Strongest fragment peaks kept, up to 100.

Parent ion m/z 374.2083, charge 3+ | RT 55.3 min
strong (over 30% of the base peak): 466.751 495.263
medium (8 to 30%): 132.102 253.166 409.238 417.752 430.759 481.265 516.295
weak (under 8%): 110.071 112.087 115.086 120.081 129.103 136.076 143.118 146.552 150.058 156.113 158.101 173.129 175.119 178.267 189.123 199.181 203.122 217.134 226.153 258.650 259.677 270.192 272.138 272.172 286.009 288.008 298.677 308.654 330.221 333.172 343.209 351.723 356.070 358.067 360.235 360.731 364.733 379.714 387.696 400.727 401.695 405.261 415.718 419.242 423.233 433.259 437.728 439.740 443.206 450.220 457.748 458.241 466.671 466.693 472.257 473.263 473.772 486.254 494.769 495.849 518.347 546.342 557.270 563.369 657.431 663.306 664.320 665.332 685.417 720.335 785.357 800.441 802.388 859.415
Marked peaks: y1 +L = 132.102 | y2 +G = 189.123 | b2 +LR = 270.192 | b3 +Y = 433.259 | b3++ = 217.134 | b4 +L = 546.342 | b5++ +R = 351.723 | b6++ +D = 409.238 | b7++ +D = 466.751 | b8++ +G = 495.263 | y5-H2O = 557.270 | b2-NH3 = 253.166 | b5-NH3 = 685.417 | b5-NH3++ = 343.209 | b6-NH3 = 800.441 | b6-NH3++ = 400.727 | b7-H2O++ = 457.748 | b7-NH3++ = 458.241 | b8-H2O++ = 486.254 | a3 = 405.261 | a4 = 518.347 | immonium R-NH3 = 112.087 | immonium Y = 136.076
Candidate peptides:
  LRYLRDDGL	99%
Chemical formula: C49H81N15O15
Monoisotopic mass: 1119.6037 Da
Matched intensity: 58%
Backbone bonds with an ion: 7 of 8
Protein match: Kelch-like protein 21 (KLHL21, Q9UJP4)
Neutral mass: 1119.603 Da
Order not fixed by the main ion series: L1-R2

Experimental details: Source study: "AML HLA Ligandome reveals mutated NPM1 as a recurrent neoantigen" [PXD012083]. Sample organism: Homo sapiens. Experimental condition: clinical group: acute myeloid leukemia; extract: HLA-bound peptides (immunoprecipitation). The spectra come from peptides that were not subjected to protease digestion. Spectra were acquired by HCD fragmentation.